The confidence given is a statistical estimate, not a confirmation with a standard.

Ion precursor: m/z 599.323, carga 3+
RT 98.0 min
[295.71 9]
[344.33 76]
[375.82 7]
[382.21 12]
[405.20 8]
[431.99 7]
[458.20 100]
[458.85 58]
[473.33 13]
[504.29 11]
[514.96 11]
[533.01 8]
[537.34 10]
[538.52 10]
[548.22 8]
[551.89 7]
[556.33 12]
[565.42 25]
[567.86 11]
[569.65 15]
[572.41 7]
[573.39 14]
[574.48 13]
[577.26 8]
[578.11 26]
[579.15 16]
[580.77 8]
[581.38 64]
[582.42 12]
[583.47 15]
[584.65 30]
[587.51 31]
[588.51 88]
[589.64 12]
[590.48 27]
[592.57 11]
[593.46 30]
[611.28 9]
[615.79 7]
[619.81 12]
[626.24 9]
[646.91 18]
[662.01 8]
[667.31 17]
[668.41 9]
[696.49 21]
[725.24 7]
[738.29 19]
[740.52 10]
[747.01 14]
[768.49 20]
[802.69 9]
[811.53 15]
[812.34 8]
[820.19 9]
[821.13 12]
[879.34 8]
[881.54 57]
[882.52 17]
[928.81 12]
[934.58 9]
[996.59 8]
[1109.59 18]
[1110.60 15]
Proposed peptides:
- [+229.1629]-RWDLDLTYVTER - high
Matched intensity: 42% | Backbone bonds with an ion: 10 of 11 | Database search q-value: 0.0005 | From protein: Tensin-2 (TNS2, Q63HR2) | Protein positions: 128-139 | Observed mass: 1794.947 Da | Residues the ladder does not order: R1-W2
What each peak is: {"b3++": 344.33, "y6-H2O++": 375.82, "y3": 405.20, "b5++": 458.20, "y4": 504.29, "b6++": 514.96, "b7++": 565.42, "b2": 572.41, "precursor-H2O+++": 593.46, "b8++": 646.91, "y5": 667.31, "y5 iso1": 668.41, "b9++": 696.49, "b10++": 747.01, "y6": 768.49, "b11++": 811.53, "y7": 881.54, "y7 iso1": 882.52, "y8": 996.59, "y9": 1109.59, "y9 iso1": 1110.60}

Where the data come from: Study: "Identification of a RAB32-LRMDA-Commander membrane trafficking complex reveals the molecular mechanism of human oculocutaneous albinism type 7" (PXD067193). Sample from Homo sapiens. Conditions of this sample: material: GFP-trap pulldown from cultured cells; treatment: GFP-trap pull-down; method: TMT 10plex, high-pH fractionated, SPS-MS3, Proteome Discoverer result file. Peptides were generated by digestion with trypsin. Frag. method: CID. Expect fragment mass errors of up to 0.5 m/z.